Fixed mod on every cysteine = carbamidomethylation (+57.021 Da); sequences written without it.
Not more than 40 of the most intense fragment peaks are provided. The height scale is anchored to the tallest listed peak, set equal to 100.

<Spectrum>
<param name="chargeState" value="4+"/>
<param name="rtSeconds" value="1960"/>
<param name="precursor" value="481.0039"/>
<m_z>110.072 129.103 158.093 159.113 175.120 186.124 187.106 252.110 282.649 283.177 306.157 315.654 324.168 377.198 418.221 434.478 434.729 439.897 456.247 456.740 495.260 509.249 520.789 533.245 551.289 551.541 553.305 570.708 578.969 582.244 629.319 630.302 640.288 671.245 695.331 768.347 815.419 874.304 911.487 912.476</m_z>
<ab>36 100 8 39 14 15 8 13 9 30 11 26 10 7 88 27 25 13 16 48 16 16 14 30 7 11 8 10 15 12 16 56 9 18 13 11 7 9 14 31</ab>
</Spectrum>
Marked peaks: y1+ at 175.120, y3+ at 418.221, y4+ at 533.245, y5+ at 630.302, y5++ at 315.654, y7+ at 815.419, y8+ at 912.476, y8++ at 456.740, y9++ at 520.789, y15+++ at 578.969, y15++++ at 434.478, b2+ at 187.106, b3+ at 324.168, b5+ at 509.249, b6+ at 640.288, b7+ at 768.347, y1-NH3+ at 158.093, b3-H2O+ at 306.157, a2+ at 159.113, internal GK at 186.124, internal HN at 252.110, internal KPG at 283.177, internal PGKPN[Deamidated] at 495.260, immonium H at 110.072, y15++++ iso1 at 434.729
Top hit: SVHNAMQLKPGKPN[Deamidated]GWR
P(correct): 99%
Mods: deamidation on N14
Precursor error: +4.0 ppm
Backbone bonds with an ion: 12 of 16
From protein: ADP-ribosylhydrolase ARH1 (ADPRH, P54922)

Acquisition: The biological source of the sample is Homo sapiens. Fragmentation: HCD.